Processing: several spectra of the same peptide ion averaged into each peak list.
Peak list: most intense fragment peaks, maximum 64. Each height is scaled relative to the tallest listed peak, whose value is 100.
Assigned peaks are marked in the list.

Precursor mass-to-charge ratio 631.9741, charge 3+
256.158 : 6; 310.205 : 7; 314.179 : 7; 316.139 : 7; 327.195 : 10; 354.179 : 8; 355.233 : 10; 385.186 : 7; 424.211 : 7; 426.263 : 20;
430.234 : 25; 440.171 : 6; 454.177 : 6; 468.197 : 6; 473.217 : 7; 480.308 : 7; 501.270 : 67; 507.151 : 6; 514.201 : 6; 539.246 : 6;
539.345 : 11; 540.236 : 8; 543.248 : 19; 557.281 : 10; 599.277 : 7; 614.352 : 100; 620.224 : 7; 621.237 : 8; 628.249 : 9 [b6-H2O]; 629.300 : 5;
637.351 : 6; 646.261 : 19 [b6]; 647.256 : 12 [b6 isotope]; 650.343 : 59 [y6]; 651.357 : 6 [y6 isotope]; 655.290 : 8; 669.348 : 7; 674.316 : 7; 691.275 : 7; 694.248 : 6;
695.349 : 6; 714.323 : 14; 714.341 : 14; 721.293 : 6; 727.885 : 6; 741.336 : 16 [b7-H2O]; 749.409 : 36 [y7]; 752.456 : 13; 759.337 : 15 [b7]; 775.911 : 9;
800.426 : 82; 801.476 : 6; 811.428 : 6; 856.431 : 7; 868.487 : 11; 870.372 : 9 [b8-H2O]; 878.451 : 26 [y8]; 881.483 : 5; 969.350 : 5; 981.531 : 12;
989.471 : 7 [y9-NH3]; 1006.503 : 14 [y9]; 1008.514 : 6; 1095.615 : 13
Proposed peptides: {"ESSLDNIEQEVGADIFK": "highly likely"}
Molecular formula: C81H128N20O32; Cleavages seen: 6 of 16; Residues the ladder does not order: E1-N6, G12-K17

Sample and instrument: In terms of species, the sample is from Zea mays. Fragmentation mode: CID.